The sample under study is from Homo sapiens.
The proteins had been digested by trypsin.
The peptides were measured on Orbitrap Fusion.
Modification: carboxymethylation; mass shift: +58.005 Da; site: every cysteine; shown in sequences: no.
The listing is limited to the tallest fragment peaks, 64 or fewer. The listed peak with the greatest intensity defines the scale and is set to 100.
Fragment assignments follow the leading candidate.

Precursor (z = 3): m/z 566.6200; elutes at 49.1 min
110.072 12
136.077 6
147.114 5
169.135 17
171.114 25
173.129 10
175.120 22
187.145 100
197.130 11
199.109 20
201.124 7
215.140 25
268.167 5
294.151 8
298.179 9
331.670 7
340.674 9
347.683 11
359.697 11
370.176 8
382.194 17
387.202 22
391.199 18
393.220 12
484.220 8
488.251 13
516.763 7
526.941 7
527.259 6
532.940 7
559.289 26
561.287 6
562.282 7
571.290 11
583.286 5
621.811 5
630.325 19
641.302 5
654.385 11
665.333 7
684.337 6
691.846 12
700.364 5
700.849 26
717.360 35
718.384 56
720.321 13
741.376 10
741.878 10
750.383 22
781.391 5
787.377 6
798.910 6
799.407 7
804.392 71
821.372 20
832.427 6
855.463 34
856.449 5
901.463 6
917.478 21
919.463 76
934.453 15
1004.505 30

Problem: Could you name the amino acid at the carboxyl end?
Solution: Residue: arginine (R).

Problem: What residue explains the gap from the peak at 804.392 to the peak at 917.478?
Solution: A gap of 113.086 fits leucine or isoleucine (L/I), residue mass 113.084.

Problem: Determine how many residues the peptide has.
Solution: 17 amino acid residues.

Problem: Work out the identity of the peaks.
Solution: {"y1 +R": 175.120, "y3 +PD": 387.202, "y4 +T": 488.251, "y5 +A": 559.289, "y6 +A": 630.325, "y7 +S": 717.360, "y8 +S": 804.392, "y9 +I": 917.478, "y10 +S": 1004.505, "y11^2 +H": 571.290, "y12^2 +T": 621.811, "y13^2 +S": 665.333, "y14^2 +A": 700.849, "y15^2 +V": 750.383, "y16^2 +P": 798.910, "y16^3": 532.940, "b2 +TP": 199.109, "b3 +V": 298.179, "b7^2": 347.683, "b8 +S": 781.391, "b8^2": 391.199, "y3-NH3": 370.176, "y11-H2O^2": 562.282, "y14-H2O^2": 691.846, "y15-H2O^2": 741.376, "b8-H2O^2": 382.194, "b12-H2O^2": 561.287, "a2": 171.114, "int PV-CO": 169.135, "int SI-CO": 173.129, "int PV": 197.130, "int SI": 201.124, "int PVA": 268.167, "immonium H": 110.072, "y15-H2O^2 iso1": 741.878, "y16^2 iso1": 799.407}

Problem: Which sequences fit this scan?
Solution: TPVASTHSISSAATPDR, confident
Probable co-eluting peptide: TISNPEVVM[+15.9949]K (2+), giving y1 147.114, b2 215.140, y2 294.151, y3 393.220, y6 718.384, y7 832.427, y8 919.463